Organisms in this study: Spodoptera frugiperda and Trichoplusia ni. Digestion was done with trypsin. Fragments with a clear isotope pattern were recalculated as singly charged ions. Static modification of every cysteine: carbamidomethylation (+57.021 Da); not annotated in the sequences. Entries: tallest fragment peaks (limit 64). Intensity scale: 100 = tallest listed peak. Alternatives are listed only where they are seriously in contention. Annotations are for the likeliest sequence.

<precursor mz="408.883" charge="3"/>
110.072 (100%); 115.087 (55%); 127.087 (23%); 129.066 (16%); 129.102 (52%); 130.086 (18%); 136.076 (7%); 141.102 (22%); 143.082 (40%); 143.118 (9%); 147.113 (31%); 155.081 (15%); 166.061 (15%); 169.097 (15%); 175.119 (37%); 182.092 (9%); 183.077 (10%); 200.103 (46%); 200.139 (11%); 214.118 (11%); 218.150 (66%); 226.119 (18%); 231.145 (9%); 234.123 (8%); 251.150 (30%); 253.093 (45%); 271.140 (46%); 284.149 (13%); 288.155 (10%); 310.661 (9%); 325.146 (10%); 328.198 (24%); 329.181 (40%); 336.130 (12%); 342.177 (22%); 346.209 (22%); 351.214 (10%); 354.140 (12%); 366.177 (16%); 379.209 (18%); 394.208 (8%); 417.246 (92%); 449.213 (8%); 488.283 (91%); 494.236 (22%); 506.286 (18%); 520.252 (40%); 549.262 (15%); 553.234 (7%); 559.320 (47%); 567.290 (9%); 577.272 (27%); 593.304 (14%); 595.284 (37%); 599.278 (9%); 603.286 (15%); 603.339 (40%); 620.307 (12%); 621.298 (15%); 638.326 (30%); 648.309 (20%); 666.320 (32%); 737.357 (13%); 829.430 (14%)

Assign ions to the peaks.
- 147.113: y_1
- 218.150: y_2
- 346.209: y_3
- 417.246: y_4
- 488.283: y_5
- 559.320: y_6
- 129.066: b_2
- 379.209: b_4
- 494.236: b_5
- 595.284: b_6
- 666.320: b_7
- 737.357: b_8
- 129.102: y_1-H2O
- 130.086: y_1-NH3
- 200.139: y_2-H2O
- 328.198: y_3-H2O
- 329.181: y_3-NH3
- 577.272: b_6-H2O
- 648.309: b_7-H2O
- 351.214: a_4
- 567.290: a_6
- 638.326: a_7
- 115.087: internal AA-CO
- 143.082: internal AA
- 200.103: internal AQ
- 214.118: internal AAA
- 251.150: internal IH
- 253.093: internal HD
- 271.140: internal AAQ
- 336.130: internal HDT-H2O
- 342.177: internal AAAQ
- 354.140: internal HDT
- 366.177: internal IHD
- 110.072: immonium H

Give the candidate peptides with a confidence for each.
GAIHDTAAAAQAK
P(correct): 0.99

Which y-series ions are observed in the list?
y1, y2, y3, y4, y5 and y6.

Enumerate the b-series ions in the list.
b2, b4, b5, b6, b7 and b8.

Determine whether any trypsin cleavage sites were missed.
None were missed.